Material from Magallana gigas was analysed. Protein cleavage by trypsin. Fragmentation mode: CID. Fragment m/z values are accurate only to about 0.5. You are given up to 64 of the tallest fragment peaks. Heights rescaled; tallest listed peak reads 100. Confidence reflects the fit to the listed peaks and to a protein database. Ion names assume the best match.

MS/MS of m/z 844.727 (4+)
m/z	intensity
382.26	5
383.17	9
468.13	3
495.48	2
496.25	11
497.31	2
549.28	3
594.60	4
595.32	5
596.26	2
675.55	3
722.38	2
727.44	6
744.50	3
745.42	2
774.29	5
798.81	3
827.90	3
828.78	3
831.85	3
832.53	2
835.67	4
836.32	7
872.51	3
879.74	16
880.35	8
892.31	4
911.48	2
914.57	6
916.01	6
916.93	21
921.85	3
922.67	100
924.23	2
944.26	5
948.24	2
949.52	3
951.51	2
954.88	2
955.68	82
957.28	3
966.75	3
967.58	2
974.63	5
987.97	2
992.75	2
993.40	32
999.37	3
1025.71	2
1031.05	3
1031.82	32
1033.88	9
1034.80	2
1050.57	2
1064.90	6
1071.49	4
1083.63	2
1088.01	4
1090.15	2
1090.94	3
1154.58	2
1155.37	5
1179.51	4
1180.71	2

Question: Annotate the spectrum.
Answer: y6 744.50, y18++ 1033.88, y19++ +L 1090.15, y23+++ 879.74, y24+++ +Q 922.67, y25+++ +V 955.68, y26+++ +L 993.40, b4-NH3 383.17, b5-NH3 496.25, b7-H2O 722.38, b10-H2O 1050.57, b17-H2O++ 916.93, b5-NH3 13C 497.31

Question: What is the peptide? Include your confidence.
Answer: QGVDLVQDNVELGLLKEVEIINNVQDLLKK 99%

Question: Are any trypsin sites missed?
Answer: 2, C-terminal to K16 and K29.